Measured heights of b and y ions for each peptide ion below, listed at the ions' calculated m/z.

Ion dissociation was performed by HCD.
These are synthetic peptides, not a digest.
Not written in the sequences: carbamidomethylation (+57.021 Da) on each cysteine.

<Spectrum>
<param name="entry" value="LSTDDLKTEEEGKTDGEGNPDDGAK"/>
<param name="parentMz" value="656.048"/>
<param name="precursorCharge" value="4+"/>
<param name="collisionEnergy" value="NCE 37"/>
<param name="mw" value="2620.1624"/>
<mz_array>147.113 201.123 218.150 275.171 301.643 390.198 417.198 435.197 505.225 532.225 602.278 645.309 652.292 659.628 680.802 697.322 716.321 745.324 773.342 802.014 807.689 809.845 836.700 874.366 924.890 959.406 988.938 1045.480 1074.433 1160.507 1175.481 1360.598</mz_array>
<intensity_array>24.0 41.0 8.0 66.0 30.0 43.0 6.0 3.0 17.0 12.0 100.0 3.0 5.0 4.0 8.0 3.0 13.0 6.0 30.0 3.0 4.0 7.0 5.0 7.0 21.0 41.0 12.0 5.0 23.0 3.0 30.0 4.0</intensity_array>
<label>"y1" "b2" "y2" "y3" "y6 2+" "y4" "b4" "y13 3+" "y5" "b5" "y6" "b6" "y13 2+" "y19 3+" "y14 2+" "y20 3+" "y7" "y15 2+" "y8" "b23 3+" "y23 3+" "y16 2+" "y24 3+" "y17 2+" "y18 2+" "y10" "y19 2+" "y20 2+" "y11" "y22 2+" "y12" "y14"</label>
</Spectrum>

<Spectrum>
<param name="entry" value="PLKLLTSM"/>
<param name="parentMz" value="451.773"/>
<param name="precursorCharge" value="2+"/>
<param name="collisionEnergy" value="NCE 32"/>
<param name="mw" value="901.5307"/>
<mz_array>150.058 211.144 237.090 283.207 333.731 338.138 339.239 377.247 451.222 452.323 564.306 565.407 666.455 692.401 753.487 805.485</mz_array>
<intensity_array>100.0 24.0 73.0 2.0 2.0 10.0 22.0 5.0 2.0 27.0 4.0 14.0 10.0 33.0 6.0 21.0</intensity_array>
<label>"y1" "b2" "y2" "b5 2+" "b6 2+" "y3" "b3" "b7 2+" "y4" "b4" "y5" "b5" "b6" "y6" "b7" "y7"</label>
</Spectrum>

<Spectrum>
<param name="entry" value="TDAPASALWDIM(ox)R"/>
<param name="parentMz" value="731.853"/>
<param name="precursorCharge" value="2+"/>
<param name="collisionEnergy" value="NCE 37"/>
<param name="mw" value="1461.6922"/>
<mz_array>175.119 217.082 288.119 322.154 385.172 435.238 456.209 543.241 550.265 588.298 614.278 736.345 849.429 920.466 1007.498 1078.535 1175.588</mz_array>
<intensity_array>19.0 100.0 20.0 7.0 7.0 21.0 2.0 2.0 19.0 4.0 1.0 36.0 21.0 12.0 24.0 14.0 7.0</intensity_array>
<label>"y1" "b2" "b3" "y2" "b4" "y3" "b5" "b6" "y4" "y10 2+" "b7" "y5" "y6" "y7" "y8" "y9" "y10"</label>
</Spectrum>

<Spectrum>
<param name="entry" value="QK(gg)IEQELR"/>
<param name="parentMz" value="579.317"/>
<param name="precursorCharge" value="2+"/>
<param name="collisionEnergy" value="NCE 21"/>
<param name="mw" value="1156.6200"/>
<mz_array>175.119 288.203 371.204 417.246 484.288 515.288 545.304 674.347 787.431 870.432</mz_array>
<intensity_array>32.0 43.0 21.0 24.0 13.0 16.0 33.0 76.0 100.0 14.0</intensity_array>
<label>"y1" "y2" "b2" "y3" "b3" "y7 2+" "y4" "y5" "y6" "b6"</label>
</Spectrum>

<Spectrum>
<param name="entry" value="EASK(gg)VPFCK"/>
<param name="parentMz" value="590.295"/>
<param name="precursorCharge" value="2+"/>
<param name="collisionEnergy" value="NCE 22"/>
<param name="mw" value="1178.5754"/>
<mz_array>147.113 201.087 307.143 446.739 454.212 490.255 525.774 530.257 551.265 629.325 650.333 873.446 892.471 979.503 1033.477</mz_array>
<intensity_array>5.0 4.0 7.0 3.0 3.0 30.0 6.0 5.0 100.0 22.0 28.0 2.0 6.0 11.0 5.0</intensity_array>
<label>"y1" "b2" "y2" "y6 2+" "y3" "y7 2+" "y8 2+" "b4" "y4" "b5" "y5" "b7" "y6" "y7" "b8"</label>
</Spectrum>

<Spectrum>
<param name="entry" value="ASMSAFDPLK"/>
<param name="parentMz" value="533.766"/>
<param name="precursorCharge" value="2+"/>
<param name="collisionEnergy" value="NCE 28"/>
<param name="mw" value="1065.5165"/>
<mz_array>147.113 159.076 260.197 290.117 357.250 377.149 448.186 454.731 472.277 498.247 619.345 690.382 777.414 908.455 995.487</mz_array>
<intensity_array>5.0 16.0 1.0 3.0 37.0 5.0 1.0 11.0 8.0 1.0 25.0 37.0 100.0 31.0 7.0</intensity_array>
<label>"y1" "b2" "y2" "b3" "y3" "b4" "b5" "y8 2+" "y4" "y9 2+" "y5" "y6" "y7" "y8" "y9"</label>
</Spectrum>

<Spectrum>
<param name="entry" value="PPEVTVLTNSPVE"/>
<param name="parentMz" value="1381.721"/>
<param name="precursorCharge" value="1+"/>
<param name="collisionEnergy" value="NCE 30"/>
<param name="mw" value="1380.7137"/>
<mz_array>324.155 344.182 423.224 524.271 623.340 736.424 759.388 837.472 951.515 1038.547 1234.668</mz_array>
<intensity_array>57.0 15.0 100.0 65.0 95.0 87.0 13.0 40.0 28.0 55.0 12.0</intensity_array>
<label>"b3" "y3" "b4" "b5" "b6" "b7" "y7" "b8" "b9" "b10" "b12"</label>
</Spectrum>

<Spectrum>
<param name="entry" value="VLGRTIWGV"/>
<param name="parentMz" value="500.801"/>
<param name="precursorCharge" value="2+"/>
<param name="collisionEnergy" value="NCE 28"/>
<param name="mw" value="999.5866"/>
<mz_array>118.086 175.108 213.160 361.187 413.750 426.282 442.261 451.266 527.330 640.414 731.420 788.441 826.493 883.515 901.525</mz_array>
<intensity_array>9.0 29.0 14.0 12.0 4.0 2.0 10.0 3.0 4.0 35.0 1.0 100.0 40.0 23.0 33.0</intensity_array>
<label>"y1" "y2" "b2" "y3" "b7 2+" "b4" "b8 2+" "y8 2+" "b5" "b6" "y6" "y7" "b7" "b8" "y8"</label>
</Spectrum>

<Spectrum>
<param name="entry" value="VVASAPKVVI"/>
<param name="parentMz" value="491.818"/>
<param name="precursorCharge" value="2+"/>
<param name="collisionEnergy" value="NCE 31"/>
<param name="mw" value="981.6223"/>
<mz_array>132.102 199.144 231.170 270.181 327.203 555.386 626.424 653.398 713.456 752.466 784.493 851.535 883.561</mz_array>
<intensity_array>32.0 93.0 8.0 15.0 29.0 51.0 17.0 45.0 23.0 25.0 100.0 11.0 7.0</intensity_array>
<label>"y1" "b2" "y2" "b3" "b7 2+" "y5" "y6" "b7" "y7" "b8" "y8" "b9" "y9"</label>
</Spectrum>

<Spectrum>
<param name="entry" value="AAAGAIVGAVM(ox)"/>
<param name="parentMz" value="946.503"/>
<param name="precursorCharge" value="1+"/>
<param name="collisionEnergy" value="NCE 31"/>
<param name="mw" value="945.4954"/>
<mz_array>166.053 214.119 265.122 271.140 336.159 342.177 393.180 455.261 492.249 554.330 605.333 611.351 682.388 781.457 804.428</mz_array>
<intensity_array>30.0 2.0 38.0 30.0 9.0 100.0 25.0 77.0 43.0 24.0 8.0 34.0 32.0 7.0 1.0</intensity_array>
<label>"y1" "b3" "y2" "b4" "y3" "b5" "y4" "b6" "y5" "b7" "y6" "b8" "b9" "b10" "y9"</label>
</Spectrum>

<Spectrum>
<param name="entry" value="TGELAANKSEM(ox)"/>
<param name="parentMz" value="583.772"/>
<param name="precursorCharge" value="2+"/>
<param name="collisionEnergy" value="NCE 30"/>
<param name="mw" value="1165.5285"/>
<mz_array>159.076 166.053 288.119 382.128 401.203 440.216 472.240 510.223 543.277 624.266 657.320 695.303 766.340 872.447 879.424 1001.490</mz_array>
<intensity_array>59.0 20.0 100.0 3.0 20.0 5.0 15.0 8.0 4.0 25.0 3.0 66.0 84.0 3.0 30.0 5.0</intensity_array>
<label>"b2" "y1" "b3" "y3" "b4" "y8 2+" "b5" "y4" "b6" "y5" "b7" "y6" "y7" "b9" "y8" "b10"</label>
</Spectrum>

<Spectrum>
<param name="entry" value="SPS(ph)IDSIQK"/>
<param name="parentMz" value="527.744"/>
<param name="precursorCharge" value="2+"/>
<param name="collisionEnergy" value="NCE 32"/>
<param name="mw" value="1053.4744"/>
<mz_array>147.113 185.092 275.171 352.090 388.255 475.287 484.228 580.201 590.314 667.233 703.398 870.397</mz_array>
<intensity_array>100.0 91.0 37.0 12.0 10.0 33.0 96.0 15.0 78.0 10.0 36.0 27.0</intensity_array>
<label>"y1" "b2" "y2" "b3" "y3" "y4" "y8 2+" "b5" "y5" "b6" "y6" "y7"</label>
</Spectrum>